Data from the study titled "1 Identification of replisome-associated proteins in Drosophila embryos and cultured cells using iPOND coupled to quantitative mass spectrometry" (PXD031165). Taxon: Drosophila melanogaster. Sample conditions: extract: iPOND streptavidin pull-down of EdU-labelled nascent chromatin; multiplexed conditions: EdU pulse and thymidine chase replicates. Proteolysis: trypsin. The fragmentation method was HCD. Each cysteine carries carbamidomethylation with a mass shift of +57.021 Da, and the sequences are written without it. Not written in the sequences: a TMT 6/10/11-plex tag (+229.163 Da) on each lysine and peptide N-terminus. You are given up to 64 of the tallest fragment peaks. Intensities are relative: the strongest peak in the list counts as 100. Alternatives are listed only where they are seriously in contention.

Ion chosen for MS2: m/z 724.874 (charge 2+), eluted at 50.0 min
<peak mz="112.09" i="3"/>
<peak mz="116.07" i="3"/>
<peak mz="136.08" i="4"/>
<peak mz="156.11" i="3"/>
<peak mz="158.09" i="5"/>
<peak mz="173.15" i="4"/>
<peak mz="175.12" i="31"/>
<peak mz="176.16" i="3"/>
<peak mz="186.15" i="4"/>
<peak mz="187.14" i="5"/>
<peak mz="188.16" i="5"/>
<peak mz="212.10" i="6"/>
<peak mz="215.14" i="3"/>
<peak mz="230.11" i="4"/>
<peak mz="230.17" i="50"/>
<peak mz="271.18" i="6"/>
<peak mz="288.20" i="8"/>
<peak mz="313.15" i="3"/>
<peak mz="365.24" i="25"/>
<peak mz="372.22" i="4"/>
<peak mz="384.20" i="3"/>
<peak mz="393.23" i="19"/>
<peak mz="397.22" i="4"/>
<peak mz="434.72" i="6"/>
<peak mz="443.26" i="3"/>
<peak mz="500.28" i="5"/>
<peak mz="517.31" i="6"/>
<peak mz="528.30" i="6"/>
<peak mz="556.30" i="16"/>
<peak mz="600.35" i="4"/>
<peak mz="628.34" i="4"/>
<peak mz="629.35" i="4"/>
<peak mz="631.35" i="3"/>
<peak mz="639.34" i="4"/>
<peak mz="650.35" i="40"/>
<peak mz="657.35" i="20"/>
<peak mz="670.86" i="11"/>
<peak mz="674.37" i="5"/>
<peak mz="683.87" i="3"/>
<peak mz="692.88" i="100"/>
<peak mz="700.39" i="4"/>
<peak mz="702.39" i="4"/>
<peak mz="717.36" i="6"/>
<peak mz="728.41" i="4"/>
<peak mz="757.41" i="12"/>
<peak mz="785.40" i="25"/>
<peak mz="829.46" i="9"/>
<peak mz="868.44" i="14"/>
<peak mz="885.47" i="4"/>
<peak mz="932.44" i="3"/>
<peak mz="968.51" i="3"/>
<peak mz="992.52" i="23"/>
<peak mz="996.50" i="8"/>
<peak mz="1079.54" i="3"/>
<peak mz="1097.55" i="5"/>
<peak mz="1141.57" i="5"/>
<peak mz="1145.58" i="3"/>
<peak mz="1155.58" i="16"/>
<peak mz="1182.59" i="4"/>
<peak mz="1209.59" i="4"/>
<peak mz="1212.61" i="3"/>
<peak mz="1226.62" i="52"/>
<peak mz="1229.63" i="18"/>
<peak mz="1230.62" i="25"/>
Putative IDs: {"YYTQM(+15.99)QTIR": 0.99}
Mods: oxidation on M5 | Elemental formula: C61[13C]4H102N15[15N]O19S | Calculated monoisotopic mass: 1447.7332 Da | Matched intensity: 60% | Bond coverage: 7 of 8 | Measured neutral mass: 1447.733 Da | Residues the ladder does not order: Q6-T7
Fragment ions: immonium R-NH3 at 112.09 | immonium Y at 136.08 | y1-NH3 at 158.09 | y1 at 175.12 | whole tag at 230.17 | y2-NH3 at 271.18 | y2 at 288.20 | a1 at 365.24 | y3-NH3 at 372.22 | b1 at 393.23 | y4-NH3 at 500.28 | y4 at 517.31 | a2 at 528.30 | b2 at 556.30 | y5-CH4SO at 600.35 | a3 at 629.35 | b3-H2O at 639.34 | b3 at 657.35 | precursor-CH4SO²⁺ at 692.88 | y6-CH4SO at 728.41 | a4 at 757.41 | b4 at 785.40 | y7-CH4SO at 829.46 | b5-CH4SO at 868.44 | b5 at 932.44 | y8-CH4SO at 992.52 | b6-CH4SO at 996.50 | b7-CH4SO at 1097.55